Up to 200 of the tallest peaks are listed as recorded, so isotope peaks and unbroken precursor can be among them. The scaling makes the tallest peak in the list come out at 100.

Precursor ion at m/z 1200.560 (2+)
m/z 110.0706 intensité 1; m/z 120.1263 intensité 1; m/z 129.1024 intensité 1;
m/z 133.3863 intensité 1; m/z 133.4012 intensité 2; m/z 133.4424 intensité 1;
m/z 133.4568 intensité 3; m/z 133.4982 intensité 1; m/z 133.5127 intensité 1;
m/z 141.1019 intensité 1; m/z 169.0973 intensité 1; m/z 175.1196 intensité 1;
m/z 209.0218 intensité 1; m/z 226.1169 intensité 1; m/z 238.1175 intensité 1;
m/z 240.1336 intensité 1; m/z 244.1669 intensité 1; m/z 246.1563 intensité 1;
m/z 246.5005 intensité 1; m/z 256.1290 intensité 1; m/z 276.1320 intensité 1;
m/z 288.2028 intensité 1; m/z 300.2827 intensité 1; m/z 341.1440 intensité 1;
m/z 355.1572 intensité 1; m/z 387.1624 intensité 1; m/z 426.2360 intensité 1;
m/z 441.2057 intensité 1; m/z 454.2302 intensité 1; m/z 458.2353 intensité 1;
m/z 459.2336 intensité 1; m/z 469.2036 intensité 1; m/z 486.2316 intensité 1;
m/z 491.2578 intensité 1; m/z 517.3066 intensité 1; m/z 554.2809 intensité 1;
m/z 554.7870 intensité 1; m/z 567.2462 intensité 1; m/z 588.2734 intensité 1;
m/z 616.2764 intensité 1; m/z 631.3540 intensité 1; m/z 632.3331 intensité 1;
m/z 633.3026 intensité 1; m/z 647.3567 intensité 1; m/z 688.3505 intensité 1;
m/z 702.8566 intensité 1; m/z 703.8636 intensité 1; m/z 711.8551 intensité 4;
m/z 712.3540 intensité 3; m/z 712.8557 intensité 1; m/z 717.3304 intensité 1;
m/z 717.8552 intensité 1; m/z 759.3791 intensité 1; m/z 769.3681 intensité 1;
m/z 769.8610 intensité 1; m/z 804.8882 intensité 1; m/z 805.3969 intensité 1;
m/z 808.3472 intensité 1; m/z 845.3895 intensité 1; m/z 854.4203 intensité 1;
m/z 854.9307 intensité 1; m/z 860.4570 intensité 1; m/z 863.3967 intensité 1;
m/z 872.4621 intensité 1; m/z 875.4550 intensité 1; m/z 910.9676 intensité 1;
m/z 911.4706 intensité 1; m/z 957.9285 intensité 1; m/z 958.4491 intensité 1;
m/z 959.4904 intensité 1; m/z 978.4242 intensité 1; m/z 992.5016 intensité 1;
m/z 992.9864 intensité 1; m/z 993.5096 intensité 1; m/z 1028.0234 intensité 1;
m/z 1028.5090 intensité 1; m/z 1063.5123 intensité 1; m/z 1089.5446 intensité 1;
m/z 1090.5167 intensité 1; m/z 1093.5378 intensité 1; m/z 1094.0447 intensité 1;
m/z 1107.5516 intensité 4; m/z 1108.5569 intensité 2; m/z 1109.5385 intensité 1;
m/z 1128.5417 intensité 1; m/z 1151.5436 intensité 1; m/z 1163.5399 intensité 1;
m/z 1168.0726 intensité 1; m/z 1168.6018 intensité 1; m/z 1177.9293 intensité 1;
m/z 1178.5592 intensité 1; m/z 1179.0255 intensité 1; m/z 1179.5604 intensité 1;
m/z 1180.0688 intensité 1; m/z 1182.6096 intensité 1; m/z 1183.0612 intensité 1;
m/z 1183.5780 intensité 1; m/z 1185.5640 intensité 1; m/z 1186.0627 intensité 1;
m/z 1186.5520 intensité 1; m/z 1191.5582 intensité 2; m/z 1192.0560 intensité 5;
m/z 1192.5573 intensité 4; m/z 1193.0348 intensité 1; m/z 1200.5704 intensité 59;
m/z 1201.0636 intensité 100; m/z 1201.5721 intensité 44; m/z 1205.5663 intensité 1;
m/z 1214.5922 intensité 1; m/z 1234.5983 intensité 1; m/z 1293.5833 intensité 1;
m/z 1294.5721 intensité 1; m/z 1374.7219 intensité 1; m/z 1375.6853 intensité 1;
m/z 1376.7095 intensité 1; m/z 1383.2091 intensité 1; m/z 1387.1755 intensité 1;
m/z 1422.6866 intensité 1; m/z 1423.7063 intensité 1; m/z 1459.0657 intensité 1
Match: SGNQVFTEDSIDSMIERGTSAR, firm, 99%
PTMs: none
Formula: C97H158N30O39S
Calculated monoisotopic mass: 2399.1023 Da
Intensity explained: 13%
Bond coverage: 11 of 21
Source protein: Type II and III secretion system protein (Amuc_1638, B2UM14)
Protein's organism: Akkermansia muciniphila
Labelled peaks:
175.1196  y(1)
246.1563  y(2)
387.1624  b(4)
458.2353  a(5)
469.2036  b(5)-NH3
486.2316  b(5)
491.2578  y(5)
616.2764  b(6)-NH3
633.3026  b(6)
647.3567  y(6)
702.8566  y(13)-H2O^2+
711.8551  y(13)^2+
712.3540  y(13)^2+ isotope
712.8557  y(13)^2+ 2nd isotope
717.3304  b(7)-NH3
759.3791  y(7)-NH3
769.3681  y(14)^2+
845.3895  b(8)-H2O
863.3967  b(8)
872.4621  y(8)-NH3
957.9285  y(17)^2+
978.4242  b(9)
1089.5446  y(10)-H2O
1090.5167  y(10)-NH3
1107.5516  y(10)
1108.5569  y(10) isotope
1128.5417  y(20)^2+
1191.5582  parent-H2O^2+
1192.0560  parent-NH3^2+
1192.5573  parent-NH3^2+ isotope
1205.5663  y(11)-NH3
1293.5833  b(12)
1422.6866  y(13)

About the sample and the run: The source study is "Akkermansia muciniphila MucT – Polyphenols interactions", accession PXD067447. Sample species: Akkermansia muciniphila ATCC BAA-835. Recorded for this sample: strain: MucT (ATCC BAA-835); material: cells; medium: basal medium; treatment: vehicle control; time: 12 h. Digestion protease: trypsin. The fragmentation method was HCD, and the measurements were made on Orbitrap Exploris 480.